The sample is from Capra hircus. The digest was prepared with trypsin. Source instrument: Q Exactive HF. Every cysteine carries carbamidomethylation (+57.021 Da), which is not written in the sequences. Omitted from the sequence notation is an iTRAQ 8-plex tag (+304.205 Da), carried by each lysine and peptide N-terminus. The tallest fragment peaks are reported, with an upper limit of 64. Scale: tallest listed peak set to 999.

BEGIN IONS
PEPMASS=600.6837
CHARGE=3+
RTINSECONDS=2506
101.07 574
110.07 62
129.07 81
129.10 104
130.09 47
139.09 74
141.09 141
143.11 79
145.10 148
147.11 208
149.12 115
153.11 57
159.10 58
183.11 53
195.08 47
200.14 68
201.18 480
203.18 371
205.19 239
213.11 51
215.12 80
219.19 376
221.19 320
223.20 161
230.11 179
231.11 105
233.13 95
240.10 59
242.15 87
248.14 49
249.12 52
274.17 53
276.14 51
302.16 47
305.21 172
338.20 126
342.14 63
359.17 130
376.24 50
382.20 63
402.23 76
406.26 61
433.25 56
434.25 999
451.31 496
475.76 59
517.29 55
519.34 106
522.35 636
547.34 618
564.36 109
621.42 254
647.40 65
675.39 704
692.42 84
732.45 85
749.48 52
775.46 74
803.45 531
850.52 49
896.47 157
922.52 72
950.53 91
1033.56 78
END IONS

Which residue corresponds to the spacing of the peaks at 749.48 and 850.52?
Subtraction gives 101.04, which matches the residue mass of threonine (T) (101.05).

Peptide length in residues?
Its length is 10 residues.

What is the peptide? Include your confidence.
ELQQFTQVAK
Confidence: 99%

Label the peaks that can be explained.
ion	m/z
y1	451.31
y2	522.35
y3	621.42
y4	749.48
y5	850.52
b1	434.25
b2	547.34
b3	675.39
b4	803.45
y4-NH3	732.45
b6-H2O	1033.56
a1	406.26
a2	519.34
a3	647.40
a4	775.46
int(TQ)	230.11
int(FT-H2O)	231.11
int(LQ)	242.15
int(FT)	249.12
imm Q	101.07
tag ion	305.21

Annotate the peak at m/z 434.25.
The ion b1 gives the peak at m/z 434.25; it corresponds to the first residue (E), charge 1+.